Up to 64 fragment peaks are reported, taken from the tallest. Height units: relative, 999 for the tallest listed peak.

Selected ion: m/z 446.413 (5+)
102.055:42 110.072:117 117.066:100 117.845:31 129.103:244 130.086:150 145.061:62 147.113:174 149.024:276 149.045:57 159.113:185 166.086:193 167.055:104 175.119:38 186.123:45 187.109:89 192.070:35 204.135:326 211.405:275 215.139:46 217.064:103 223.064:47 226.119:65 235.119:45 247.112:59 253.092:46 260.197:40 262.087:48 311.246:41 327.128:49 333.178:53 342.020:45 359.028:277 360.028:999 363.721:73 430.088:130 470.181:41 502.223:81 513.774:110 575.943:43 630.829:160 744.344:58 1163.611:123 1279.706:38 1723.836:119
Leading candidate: GSVM[+15.9949]NPNDHPHGGGEGRAPIGR
P(correct): 90%
Molecular formula: C90H142N34O31S
Calculated mass: 2227.0301 Da
Intensity explained: 18%
Cleavages seen: 7 of 21
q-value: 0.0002
Protein's organism: Bacillus subtilis
Neutral mass: 2227.029 Da
Explained peaks: 175.119 y1; 363.721 y7^2+; 513.774 y11^2+; 1163.611 y12; 630.829 y13^2+; 1723.836 y17; 145.061 b2; 226.119 b3-H2O; 117.066 a2; 102.055 immonium E; 110.072 immonium H

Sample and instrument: Species of origin: Bacillus subtilis subsp. subtilis str. 168. Conditions of this sample: strain: 168. Protein cleavage by trypsin. The mass spectrometer used for acquisition was Q Exactive.